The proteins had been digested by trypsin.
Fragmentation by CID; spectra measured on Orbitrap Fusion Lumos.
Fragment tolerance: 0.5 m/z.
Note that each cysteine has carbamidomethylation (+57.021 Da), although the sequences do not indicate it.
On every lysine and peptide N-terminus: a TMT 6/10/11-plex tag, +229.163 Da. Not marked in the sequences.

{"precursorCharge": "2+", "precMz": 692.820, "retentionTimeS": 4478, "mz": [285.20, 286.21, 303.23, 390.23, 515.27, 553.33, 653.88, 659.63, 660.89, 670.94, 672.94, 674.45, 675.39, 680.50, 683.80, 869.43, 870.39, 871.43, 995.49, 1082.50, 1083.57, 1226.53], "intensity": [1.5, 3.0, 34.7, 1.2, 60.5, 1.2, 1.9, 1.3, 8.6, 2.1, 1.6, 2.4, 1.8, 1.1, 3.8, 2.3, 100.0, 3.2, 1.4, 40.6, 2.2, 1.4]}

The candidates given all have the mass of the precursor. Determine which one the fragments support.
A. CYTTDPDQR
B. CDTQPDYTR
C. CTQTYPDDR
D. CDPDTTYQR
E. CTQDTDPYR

Option A. Matches (b and y ions) = 8 for A, 2 for B, 2 for C, 4 for D and 2 for E.

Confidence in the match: high, 99%
Peak identities: 870.39 (b_5+) | 515.27 (y_4+) | 1082.50 (b_7+) | 303.23 (y_2+) | 683.80 (precursor-H2O++) | 871.43 (b_5+ 13C) | 286.21 (y_2-NH3+) | 1083.57 (b_7+ 13C) | 285.20 (y_2-H2O+) | 995.49 (y_8+) | 553.33 (b_2+) | 390.23 (b_1+)